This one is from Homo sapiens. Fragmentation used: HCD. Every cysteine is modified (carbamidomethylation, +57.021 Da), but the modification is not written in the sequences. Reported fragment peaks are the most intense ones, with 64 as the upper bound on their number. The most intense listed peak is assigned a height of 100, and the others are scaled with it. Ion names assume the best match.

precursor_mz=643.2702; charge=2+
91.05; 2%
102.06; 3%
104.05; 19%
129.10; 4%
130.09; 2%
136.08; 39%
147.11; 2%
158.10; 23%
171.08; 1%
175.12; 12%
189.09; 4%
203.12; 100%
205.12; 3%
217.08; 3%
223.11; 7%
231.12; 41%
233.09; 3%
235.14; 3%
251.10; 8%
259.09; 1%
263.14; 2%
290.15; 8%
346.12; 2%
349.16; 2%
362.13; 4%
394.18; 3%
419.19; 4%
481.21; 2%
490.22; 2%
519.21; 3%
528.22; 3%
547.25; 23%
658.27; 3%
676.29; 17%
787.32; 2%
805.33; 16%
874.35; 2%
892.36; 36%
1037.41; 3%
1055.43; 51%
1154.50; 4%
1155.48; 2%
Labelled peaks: [(175.12, "y1 +R"), (290.15, "y2 +D"), (419.19, "y3 +E"), (490.22, "y4 +A"), (547.25, "y5 +G"), (676.29, "y6 +E"), (805.33, "y7 +E"), (892.36, "y8 +S"), (1055.43, "y9 +Y"), (528.22, "y9 2+"), (1154.50, "y10 +V"), (231.12, "b2 +MV"), (394.18, "b3 +Y"), (481.21, "b4 +S"), (658.27, "y6-H2O"), (787.32, "y7-H2O"), (874.35, "y8-H2O"), (1037.41, "y9-H2O"), (519.21, "y9-H2O 2+"), (203.12, "a2"), (189.09, "int. SE-CO"), (217.08, "int. SE"), (223.11, "int. YS-CO"), (233.09, "int. YS-H2O"), (235.14, "int. VY-CO"), (251.10, "int. YS"), (259.09, "int. EE"), (263.14, "int. VY"), (346.12, "int. SEE"), (102.06, "imm. E"), (104.05, "imm. M"), (136.08, "imm. Y")]
Top hit: MVYSEEGAEDR
Reliability: firm, 99%
Modified residues: none
Formula: C52H80N14O22S
Precursor mass error: -2.6 ppm
Explained intensity: 90%
Cleavages seen: 10 of 10
Protein match: Structural maintenance of chromosomes protein 1A (SMC1A, Q14683)
Position in protein: 82-92
Taxon: Homo sapiens
Measured neutral mass: 1284.526 Da
Order not fixed by the main ion series: none